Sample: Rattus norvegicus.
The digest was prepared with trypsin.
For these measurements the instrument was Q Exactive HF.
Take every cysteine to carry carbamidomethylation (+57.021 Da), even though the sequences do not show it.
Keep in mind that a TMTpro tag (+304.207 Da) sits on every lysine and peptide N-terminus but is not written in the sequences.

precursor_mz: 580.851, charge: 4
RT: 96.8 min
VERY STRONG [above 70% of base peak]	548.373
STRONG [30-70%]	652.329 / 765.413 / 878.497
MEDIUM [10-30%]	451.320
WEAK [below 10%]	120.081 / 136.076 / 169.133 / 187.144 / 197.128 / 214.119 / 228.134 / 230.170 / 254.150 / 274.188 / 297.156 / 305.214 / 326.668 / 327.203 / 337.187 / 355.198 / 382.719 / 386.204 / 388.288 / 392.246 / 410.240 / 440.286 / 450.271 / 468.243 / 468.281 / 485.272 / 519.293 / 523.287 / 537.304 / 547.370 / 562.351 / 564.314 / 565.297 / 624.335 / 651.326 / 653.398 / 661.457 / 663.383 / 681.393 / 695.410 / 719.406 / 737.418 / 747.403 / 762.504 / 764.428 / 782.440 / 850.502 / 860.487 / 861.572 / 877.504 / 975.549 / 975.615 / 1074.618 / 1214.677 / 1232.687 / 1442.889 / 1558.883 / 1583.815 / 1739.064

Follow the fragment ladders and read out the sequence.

The precursor at m/z 580.851 with charge 4+ has a neutral mass of 2319.375 Da.

y series, read from the C-terminus, beginning at water plus a proton (19.018):
y1 451.320: +432.302 = K(+304.21)
y2 548.373: +97.053 = P
y3 661.457: +113.084 = L/I
y4 762.504: +101.047 = T
y5 861.572: +99.068 = V
y6 975.615: +114.043 = N
y(n) 1442.889: +467.274 = a gap, left open
Whole peptide (MH+) minus the last y ion: 877.49 = a gap, left open

From the N-terminus, the b series, with one proton (1.007) as its origin:
b1 392.246: +391.239 = S with the terminal +304.21
b2 523.287: +131.041 = M
b3 652.329: +129.042 = E
b4 765.413: +113.084 = L/I
b5 878.497: +113.084 = L/I
b6 975.549: +97.052 = P
b7 1074.618: +99.069 = V
b9 1232.687: +158.069 = a gap consistent with A + S, or G + T
b(n) 1558.883: +326.196 = a gap, left open

The complement of y 975.615 lies 113.09 from b 1232.687: L/I

These singly charged ions give only part of the sequence: SMELLPV<158.069>LNVTLPK. L is written for L/I.

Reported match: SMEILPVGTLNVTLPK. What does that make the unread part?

The gap of 158.069 is GT, calculated 158.069.
Peptide mass: 2319.373 Da (calculated).

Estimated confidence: confident, 99%
Matched peaks: 548.373 [y2], 765.413 [b4], 652.329 [b3], 878.497 [b5], 451.320 [y1], 737.418 [a4], 762.504 [y4], 169.133 [int. PV-CO], 661.457 [y3], 523.287 [b2], 355.198 [int. PVGT], 254.150 [int. PVG], 747.403 [b4-H2O], 624.335 [a3], 392.246 [b1], 197.128 [int. PV], 1074.618 [b7], 468.281 [int. PVGTL], 305.214 [tag ion], 1214.677 [b9-H2O], 850.502 [a5], 860.487 [b5-H2O], 228.134 [int. LN], 327.203 [int. LNV], 975.615 [y6], 1232.687 [b9], 861.572 [y5], 975.549 [b6], 214.119 [int. NV], 1558.883 [b12], 386.204 [int. GTLN], 1442.889 [y11]